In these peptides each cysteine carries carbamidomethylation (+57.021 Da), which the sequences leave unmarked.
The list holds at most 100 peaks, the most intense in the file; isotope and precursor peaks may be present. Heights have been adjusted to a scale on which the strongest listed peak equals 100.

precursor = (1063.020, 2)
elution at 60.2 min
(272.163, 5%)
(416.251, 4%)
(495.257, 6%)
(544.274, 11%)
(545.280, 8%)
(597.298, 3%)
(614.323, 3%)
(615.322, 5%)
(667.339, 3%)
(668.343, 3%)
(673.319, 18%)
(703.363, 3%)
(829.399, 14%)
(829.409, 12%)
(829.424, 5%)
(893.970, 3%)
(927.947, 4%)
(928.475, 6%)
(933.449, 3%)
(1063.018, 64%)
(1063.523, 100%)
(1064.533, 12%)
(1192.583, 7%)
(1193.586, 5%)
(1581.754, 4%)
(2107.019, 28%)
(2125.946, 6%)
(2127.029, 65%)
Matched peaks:
prec(2+) isotope 1063.523
prec(2+) 1063.018
y6 673.319
y8 829.409
y5 544.274
y11 1192.583
y9 928.475
y11 isotope 1193.586
b3 272.163
b16 1581.754
b7-H2O 614.323
b10 933.449
b8 703.363
ID: IGTTASTATETYVGVEPDANK
Estimated probability: 0.90
Backbone bonds with an ion: 7 of 20 | Stretches of unproven order: I1-T3, T4-A8, T9-E10, T11-Y12, G14-V15, P17-K21

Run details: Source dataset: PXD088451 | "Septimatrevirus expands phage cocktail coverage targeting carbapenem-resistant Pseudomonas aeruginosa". Peptides were generated by digestion with trypsin. Note that the instrument was timsTOF HT.